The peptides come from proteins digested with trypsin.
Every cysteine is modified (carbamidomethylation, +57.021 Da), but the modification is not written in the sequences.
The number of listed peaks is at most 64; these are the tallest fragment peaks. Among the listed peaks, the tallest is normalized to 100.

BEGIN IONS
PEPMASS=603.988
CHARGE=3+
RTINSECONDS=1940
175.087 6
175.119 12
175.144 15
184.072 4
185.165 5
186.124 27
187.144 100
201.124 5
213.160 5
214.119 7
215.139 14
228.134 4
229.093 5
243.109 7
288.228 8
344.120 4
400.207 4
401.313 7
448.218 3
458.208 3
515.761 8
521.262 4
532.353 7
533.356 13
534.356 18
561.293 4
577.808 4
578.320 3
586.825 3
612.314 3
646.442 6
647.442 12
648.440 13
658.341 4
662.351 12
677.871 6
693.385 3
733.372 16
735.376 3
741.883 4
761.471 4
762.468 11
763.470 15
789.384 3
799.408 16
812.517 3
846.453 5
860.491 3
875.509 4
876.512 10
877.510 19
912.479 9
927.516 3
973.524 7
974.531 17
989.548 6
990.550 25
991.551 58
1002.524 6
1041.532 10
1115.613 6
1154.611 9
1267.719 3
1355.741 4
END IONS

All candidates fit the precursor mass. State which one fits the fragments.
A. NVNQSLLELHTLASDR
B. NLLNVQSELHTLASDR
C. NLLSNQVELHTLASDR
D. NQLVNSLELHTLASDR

A, peptide NVNQSLLELHTLASDR. Matched b and y ions stand at 14 for A, 11 for B, 11 for C and 12 for D.

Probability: 0.99
Assigned peaks: {"175.119": "y1", "186.124": "a2", "214.119": "b2", "400.207": "y7^2", "448.218": "y4", "521.262": "y9^2", "561.293": "y5", "577.808": "y10^2", "662.351": "y6", "677.871": "y12^2", "733.372": "y13-NH3^2", "799.408": "y7", "912.479": "y8", "1041.532": "y9", "1154.611": "y10", "1267.719": "y11"}